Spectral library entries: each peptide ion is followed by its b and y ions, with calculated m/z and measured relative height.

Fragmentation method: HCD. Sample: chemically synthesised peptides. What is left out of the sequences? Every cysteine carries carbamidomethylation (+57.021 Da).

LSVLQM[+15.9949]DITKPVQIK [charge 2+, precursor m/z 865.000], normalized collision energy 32
147.113=20 <y(1)>,
201.123=21 <b(2)>,
260.197=22 <y(2)>,
300.192=37 <b(3)>,
388.255=11 <y(3)>,
413.276=17 <b(4)>,
487.324=4 <y(4)>,
541.334=5 <b(5)>,
584.377=100 <y(5)>,
594.836=6 <y(10)++>,
658.866=19 <y(11)++>,
688.370=6 <b(6)>,
712.472=22 <y(6)>,
715.408=45 <y(12)++>,
735.405=4 <b(13)++>,
764.942=16 <y(13)++>,
803.397=14 <b(7)>,
808.458=13 <y(14)++>,
813.519=36 <y(7)>,
916.481=6 <b(8)>,
926.603=19 <y(8)>,
1017.529=4 <b(9)>,
1041.630=31 <y(9)>,
1145.623=5 <b(10)>,
1188.666=29 <y(10)>,
1316.724=16 <y(11)>,
1341.745=3 <b(12)>,
1429.808=7 <y(12)>,
1469.803=6 <b(13)>

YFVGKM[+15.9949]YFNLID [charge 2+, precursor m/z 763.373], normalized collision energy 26
134.045=1 <y(1)>,
247.129=43 <y(2)>,
311.139=76 <b(2)>,
360.213=4 <y(3)>,
410.207=16 <b(3)>,
467.229=3 <b(4)>,
474.256=2 <y(4)>,
526.749=7 <b(8)++>,
558.773=8 <y(9)++>,
583.771=100 <b(9)++>,
595.324=7 <b(5)>,
608.308=15 <y(10)++>,
621.324=2 <y(5)>,
640.313=94 <b(10)++>,
696.855=5 <b(11)++>,
742.359=12 <b(6)>,
905.423=13 <b(7)>,
931.423=1 <y(7)>,
1052.491=23 <b(8)>,
1059.518=2 <y(8)>,
1116.539=24 <y(9)>,
1166.534=64 <b(9)>,
1215.608=32 <y(10)>,
1279.618=73 <b(10)>

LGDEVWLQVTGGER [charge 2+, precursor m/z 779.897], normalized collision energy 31
171.113=2 <b(2)>,
175.119=14 <y(1)>,
286.140=20 <b(3)>,
415.182=22 <b(4)>,
418.204=14 <y(4)>,
514.251=13 <b(5)>,
519.252=26 <y(5)>,
618.321=30 <y(6)>,
700.330=5 <b(6)>,
746.379=48 <y(7)>,
813.414=4 <b(7)>,
859.463=66 <y(8)>,
1045.542=100 <y(9)>,
1144.611=15 <y(10)>

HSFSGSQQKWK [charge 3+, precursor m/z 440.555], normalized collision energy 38
147.113=40 <y(1)>,
225.098=100 <b(2)>,
230.103=1 <b(4)++>,
231.147=1 <y(3)++>,
295.176=1 <y(4)++>,
333.192=70 <y(2)>,
372.167=39 <b(3)>,
402.722=2 <y(6)++>,
459.199=17 <b(4)>,
461.287=23 <y(3)>,
474.749=6 <y(8)++>,
494.236=2 <b(9)++>,
516.220=41 <b(5)>,
589.346=11 <y(4)>,
603.252=15 <b(6)>,
717.404=3 <y(5)>,
731.311=6 <b(7)>,
804.436=4 <y(6)>,
859.369=3 <b(8)>,
861.458=6 <y(7)>,
948.490=11 <y(8)>

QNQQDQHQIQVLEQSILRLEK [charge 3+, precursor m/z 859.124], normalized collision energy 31
147.113=13 <y(1)>,
243.109=11 <b(2)>,
276.155=2 <y(2)>,
371.167=7 <b(3)>,
389.239=7 <y(3)>,
493.803=5 <y(8)++>,
504.218=6 <b(8)++>,
545.341=13 <y(4)>,
558.325=7 <y(9)++>,
560.760=10 <b(9)++>,
614.253=2 <b(5)>,
614.867=8 <y(10)++>,
624.789=15 <b(10)++>,
658.425=16 <y(5)>,
664.401=4 <y(11)++>,
674.324=8 <b(11)++>,
728.430=5 <y(12)++>,
771.509=12 <y(6)>,
784.972=2 <y(13)++>,
795.387=2 <b(13)++>,
849.001=6 <y(14)++>,
858.541=35 <y(7)>,
859.416=100 <b(14)++>,
879.370=2 <b(7)>,
917.531=11 <y(15)++>,
981.560=9 <y(16)++>,
986.599=34 <y(8)>,
1007.429=2 <b(8)>,
1039.074=12 <y(17)++>,
1103.103=7 <y(18)++>,
1115.642=39 <y(9)>,
1120.513=6 <b(9)>,
1167.132=8 <y(19)++>,
1224.154=2 <y(20)++>,
1228.726=27 <y(10)>,
1327.794=12 <y(11)>,
1455.853=6 <y(12)>,
1568.937=2 <y(13)>

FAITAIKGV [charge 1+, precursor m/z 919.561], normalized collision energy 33
219.113=60 <b(2)>,
303.203=100 <y(3)>,
332.197=35 <b(3)>,
416.287=27 <y(4)>,
433.245=38 <b(4)>,
487.324=11 <y(5)>,
504.282=99 <b(5)>,
588.372=16 <y(6)>,
617.366=18 <b(6)>,
802.482=26 <b(8)>

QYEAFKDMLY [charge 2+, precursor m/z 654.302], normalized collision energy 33
182.081=100 <y(1)>,
292.129=18 <b(2)>,
295.165=32 <y(2)>,
421.172=15 <b(3)>,
444.220=3 <y(7)++>,
492.209=4 <b(4)>,
508.742=2 <y(8)++>,
563.766=3 <b(9)++>,
639.277=6 <b(5)>,
669.328=28 <y(5)>,
816.396=19 <y(6)>,
882.399=10 <b(7)>,
887.433=15 <y(7)>,
1013.440=14 <b(8)>,
1016.476=15 <y(8)>

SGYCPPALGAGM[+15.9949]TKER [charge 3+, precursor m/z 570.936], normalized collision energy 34
145.061=2 <b(2)>,
175.119=5 <y(1)>,
267.156=1 <y(4)++>,
304.162=1 <y(2)>,
308.124=15 <b(3)>,
369.184=1 <y(6)++>,
404.703=1 <y(7)++>,
432.257=1 <y(3)>,
433.213=3 <y(8)++>,
468.155=3 <b(4)>,
489.755=6 <y(9)++>,
525.274=5 <y(10)++>,
533.304=2 <y(4)>,
565.208=1 <b(5)>,
573.800=34 <y(11)++>,
622.327=100 <y(12)++>,
680.340=1 <y(5)>,
702.342=6 <y(13)++>,
733.297=1 <b(7)>,
737.361=5 <y(6)>,
808.398=3 <y(7)>,
812.385=1 <y(15)++>,
846.381=1 <b(8)>,
865.420=13 <y(8)>,
903.403=1 <b(9)>,
978.504=6 <y(9)>,
1049.541=4 <y(10)>,
1146.594=8 <y(11)>,
1243.646=1 <y(12)>

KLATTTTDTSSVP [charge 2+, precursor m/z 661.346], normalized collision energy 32
116.071=100 <y(1)>,
215.139=9 <y(2)>,
242.186=2 <b(2)>,
313.223=4 <b(3)>,
414.271=5 <b(4)>,
416.724=4 <b(8)++>,
467.248=19 <b(9)++>,
515.319=3 <b(5)>,
616.366=4 <b(6)>,
717.414=6 <b(7)>,
832.441=20 <b(8)>,
933.489=6 <b(9)>,
1020.521=4 <b(10)>,
1107.553=15 <b(11)>,
1206.621=10 <b(12)>

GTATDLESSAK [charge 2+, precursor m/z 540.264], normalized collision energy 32
147.113=48 <y(1)>,
159.076=100 <b(2)>,
218.150=7 <y(2)>,
230.114=38 <b(3)>,
305.182=9 <y(3)>,
331.161=11 <b(4)>,
392.214=33 <y(4)>,
425.711=6 <y(8)++>,
521.257=31 <y(5)>,
634.341=46 <y(6)>,
749.368=68 <y(7)>,
850.415=94 <y(8)>,
921.452=40 <y(9)>

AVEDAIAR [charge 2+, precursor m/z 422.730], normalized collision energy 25
171.113=42 <b(2)>,
175.119=8 <y(1)>,
246.156=20 <y(2)>,
359.240=19 <y(3)>,
430.277=11 <y(4)>,
545.304=22 <y(5)>,
674.347=100 <y(6)>

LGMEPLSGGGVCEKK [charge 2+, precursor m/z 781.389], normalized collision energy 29
147.113=7 <y(1)>,
171.113=2 <b(2)>,
275.208=3 <y(2)>,
302.153=14 <b(3)>,
431.196=17 <b(4)>,
564.281=3 <y(4)>,
566.295=37 <y(11)++>,
630.816=10 <y(12)++>,
641.333=2 <b(6)>,
696.336=6 <y(13)++>,
724.847=9 <y(14)++>,
728.365=3 <b(7)>,
834.414=18 <y(8)>,
921.446=29 <y(9)>,
1034.530=11 <y(10)>,
1131.583=100 <y(11)>,
1260.625=3 <y(12)>,
1287.571=3 <b(13)>